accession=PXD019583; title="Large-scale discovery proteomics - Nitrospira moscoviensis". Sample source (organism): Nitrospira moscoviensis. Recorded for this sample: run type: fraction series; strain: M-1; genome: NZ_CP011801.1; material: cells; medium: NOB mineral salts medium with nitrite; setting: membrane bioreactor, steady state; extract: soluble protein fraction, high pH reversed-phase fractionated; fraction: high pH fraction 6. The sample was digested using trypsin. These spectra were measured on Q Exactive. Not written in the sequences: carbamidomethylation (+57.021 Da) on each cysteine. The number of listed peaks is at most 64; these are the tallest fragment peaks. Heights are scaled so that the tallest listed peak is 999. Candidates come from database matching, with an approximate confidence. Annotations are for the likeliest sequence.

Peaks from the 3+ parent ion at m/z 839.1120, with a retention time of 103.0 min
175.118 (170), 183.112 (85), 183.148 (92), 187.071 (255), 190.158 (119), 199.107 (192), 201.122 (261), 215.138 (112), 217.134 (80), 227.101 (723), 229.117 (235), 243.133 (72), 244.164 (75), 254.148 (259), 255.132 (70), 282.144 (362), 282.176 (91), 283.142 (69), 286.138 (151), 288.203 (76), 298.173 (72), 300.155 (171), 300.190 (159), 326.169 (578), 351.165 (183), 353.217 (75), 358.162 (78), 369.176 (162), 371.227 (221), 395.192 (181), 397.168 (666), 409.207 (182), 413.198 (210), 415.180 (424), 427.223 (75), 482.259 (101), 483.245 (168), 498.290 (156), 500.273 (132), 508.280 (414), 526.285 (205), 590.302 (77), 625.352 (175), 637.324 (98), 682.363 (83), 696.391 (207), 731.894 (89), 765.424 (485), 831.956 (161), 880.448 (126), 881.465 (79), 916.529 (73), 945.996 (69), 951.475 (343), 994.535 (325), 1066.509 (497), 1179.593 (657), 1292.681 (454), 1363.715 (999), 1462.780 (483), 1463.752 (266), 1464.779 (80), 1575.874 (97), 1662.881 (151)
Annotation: y1 at 175.118, y2 at 288.203, y4 at 508.280, y5 at 637.324, y6 at 765.424, y7 at 880.448, y8 at 951.475, y9 at 1066.509, y10 at 1179.593, y10²⁺ at 590.302, y11 at 1292.681, y12 at 1363.715, y12²⁺ at 682.363, y13 at 1462.780, y13²⁺ at 731.894, y14 at 1575.874, y15 at 1662.881, y15²⁺ at 831.956, y17²⁺ at 945.996, y18²⁺ at 994.535, b2 at 187.071, b3 at 300.155, b4 at 415.180, b3-H2O at 282.144, b4-H2O at 397.168, int SL-H2O at 183.112, int PE-CO at 199.107, int SL at 201.122, int PE at 227.101, int LD at 229.117, int GLD at 286.138, int VSL at 300.190, int DLP at 326.169, int SLVA at 371.227, int PEVS at 413.198, int PEVSL at 526.285, int PEVSLV at 625.352
Shortlist: {"EGLDLPEVSLVAILDADKEGYLR": 0.99}
Modified residues: none
Chemical formula: C112H183N27O38
Calculated mass: 2514.3217 Da
Precursor mass error: -3.0 ppm
Cleavages seen: 19 of 22
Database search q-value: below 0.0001
Protein: UvrABC system protein B (uvrB, A0A0K2GG86)
Organism: Nitrospira moscoviensis